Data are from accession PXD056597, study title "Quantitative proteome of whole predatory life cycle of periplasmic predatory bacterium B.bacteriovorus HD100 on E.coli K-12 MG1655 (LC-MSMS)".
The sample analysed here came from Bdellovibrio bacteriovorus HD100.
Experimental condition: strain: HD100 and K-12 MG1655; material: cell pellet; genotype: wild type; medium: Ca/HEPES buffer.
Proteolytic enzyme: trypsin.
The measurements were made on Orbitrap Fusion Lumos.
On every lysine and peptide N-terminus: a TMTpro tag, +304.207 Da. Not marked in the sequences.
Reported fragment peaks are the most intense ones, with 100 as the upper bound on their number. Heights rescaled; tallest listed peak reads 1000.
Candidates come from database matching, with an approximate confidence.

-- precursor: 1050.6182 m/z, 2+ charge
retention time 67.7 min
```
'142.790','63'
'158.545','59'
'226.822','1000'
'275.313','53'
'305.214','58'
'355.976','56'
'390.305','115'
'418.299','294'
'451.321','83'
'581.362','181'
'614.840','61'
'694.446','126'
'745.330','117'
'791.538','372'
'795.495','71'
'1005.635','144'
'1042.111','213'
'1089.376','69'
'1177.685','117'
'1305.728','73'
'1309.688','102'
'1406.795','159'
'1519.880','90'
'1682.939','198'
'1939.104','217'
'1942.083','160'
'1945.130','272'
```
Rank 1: IYLTQGDVDAIRK (99%)
Elemental formula: C82[13C]14H160N20[15N]4O27; Calculated monoisotopic mass: 2099.2236 Da; Precursor error: -0.8 ppm; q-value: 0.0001; Residues whose order the peaks leave open: G6-D7, V8-D9, A10-R12
Peak labels: whole tag (305.214) | a1 (390.305) | b1 (418.299) | y1 (451.321) | b2 (581.362) | b3 (694.446) | y4 (791.538) | b4 (795.495) | y6 (1005.635) | precursor-NH3++ (1042.111) | y8 (1177.685) | y9 (1305.728) | b9 (1309.688) | y10 (1406.795) | y11 (1519.880) | y12 (1682.939)